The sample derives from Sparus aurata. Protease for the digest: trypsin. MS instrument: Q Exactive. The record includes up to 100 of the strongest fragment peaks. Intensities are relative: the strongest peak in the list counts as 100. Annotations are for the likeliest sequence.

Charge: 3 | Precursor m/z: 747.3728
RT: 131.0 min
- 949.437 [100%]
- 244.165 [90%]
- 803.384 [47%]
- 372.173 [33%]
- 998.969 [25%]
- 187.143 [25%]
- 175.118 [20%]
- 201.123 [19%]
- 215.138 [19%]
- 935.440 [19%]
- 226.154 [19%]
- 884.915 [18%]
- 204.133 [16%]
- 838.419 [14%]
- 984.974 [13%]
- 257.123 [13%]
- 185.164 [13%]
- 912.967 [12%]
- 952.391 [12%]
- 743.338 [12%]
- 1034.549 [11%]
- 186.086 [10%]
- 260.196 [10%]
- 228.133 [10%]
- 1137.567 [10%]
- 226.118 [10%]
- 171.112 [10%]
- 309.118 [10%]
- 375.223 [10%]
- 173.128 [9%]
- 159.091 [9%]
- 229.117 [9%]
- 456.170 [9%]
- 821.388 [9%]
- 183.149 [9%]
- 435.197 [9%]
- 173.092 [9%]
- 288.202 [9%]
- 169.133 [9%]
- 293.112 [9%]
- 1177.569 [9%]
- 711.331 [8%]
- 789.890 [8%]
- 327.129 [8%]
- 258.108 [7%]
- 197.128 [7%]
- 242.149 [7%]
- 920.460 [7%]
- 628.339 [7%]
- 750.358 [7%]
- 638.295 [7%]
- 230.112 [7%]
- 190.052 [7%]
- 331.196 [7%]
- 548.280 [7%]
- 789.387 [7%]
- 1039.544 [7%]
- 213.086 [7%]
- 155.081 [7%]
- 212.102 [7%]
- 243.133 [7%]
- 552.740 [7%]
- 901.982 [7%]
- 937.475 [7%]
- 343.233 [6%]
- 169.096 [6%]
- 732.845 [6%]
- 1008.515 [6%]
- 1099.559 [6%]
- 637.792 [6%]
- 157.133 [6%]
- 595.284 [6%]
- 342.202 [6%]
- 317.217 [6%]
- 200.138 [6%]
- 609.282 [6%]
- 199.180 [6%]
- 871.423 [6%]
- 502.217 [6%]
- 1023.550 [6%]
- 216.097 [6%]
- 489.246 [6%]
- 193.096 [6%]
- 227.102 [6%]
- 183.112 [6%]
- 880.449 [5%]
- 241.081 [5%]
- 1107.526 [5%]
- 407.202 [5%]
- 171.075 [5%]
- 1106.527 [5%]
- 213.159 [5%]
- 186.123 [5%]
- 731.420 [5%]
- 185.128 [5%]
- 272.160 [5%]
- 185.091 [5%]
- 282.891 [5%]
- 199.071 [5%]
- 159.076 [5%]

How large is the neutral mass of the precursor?
First m/z − 1.00728, then × 3: 2239.097 Da.

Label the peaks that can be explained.
y2-H2O	226.154
y2	244.165
int. TIG	272.160
y3	343.233
b6++	372.173
b8++	502.217
b9++	552.740
b10++	609.282
b11++	637.792
b11++ isotope	638.295
b12++	711.331
b6	743.338
b14++	803.384
y15++	871.423
b15++	884.915
b16++	949.437
b17++	998.969
y9	1023.550

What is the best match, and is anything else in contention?
- RREGEDMETIGFALYEVPK (0.99)

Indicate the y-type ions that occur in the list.
y2, y3, y9 and y15.